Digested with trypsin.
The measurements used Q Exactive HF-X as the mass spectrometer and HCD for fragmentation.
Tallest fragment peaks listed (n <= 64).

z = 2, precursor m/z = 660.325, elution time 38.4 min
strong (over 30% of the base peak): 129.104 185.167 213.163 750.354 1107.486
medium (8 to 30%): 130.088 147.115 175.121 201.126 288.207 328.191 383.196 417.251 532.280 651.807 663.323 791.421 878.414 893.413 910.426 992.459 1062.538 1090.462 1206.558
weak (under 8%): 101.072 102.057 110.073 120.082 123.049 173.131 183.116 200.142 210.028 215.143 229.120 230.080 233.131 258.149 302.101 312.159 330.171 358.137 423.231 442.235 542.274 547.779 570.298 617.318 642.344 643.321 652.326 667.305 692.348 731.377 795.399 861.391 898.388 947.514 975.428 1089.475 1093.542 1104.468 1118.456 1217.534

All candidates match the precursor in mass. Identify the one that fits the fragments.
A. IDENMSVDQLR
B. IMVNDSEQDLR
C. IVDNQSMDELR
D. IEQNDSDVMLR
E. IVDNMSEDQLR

C
Matches (b and y ions) = 4 for A, 3 for B, 14 for C, 3 for D and 9 for E.

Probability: 99%
What each peak is:
- a2, 185.167
- y9, 1107.486
- y6, 750.354
- b2, 213.163
- y8, 992.459
- y5, 663.323
- y9-NH3, 1090.462
- y2, 288.207
- y4, 532.280
- y10, 1206.558
- y3, 417.251
- y1, 175.121
- y7, 878.414
- b3, 328.191
- precursor-NH3 2+, 651.807
- y7-NH3, 861.391
- DN internal, 230.080
- b4, 442.235
- DNQ internal, 358.137
- imm. E, 102.057
- y9-H2O, 1089.475
- b5, 570.298
- imm. Q, 101.072
- y8-NH3, 975.428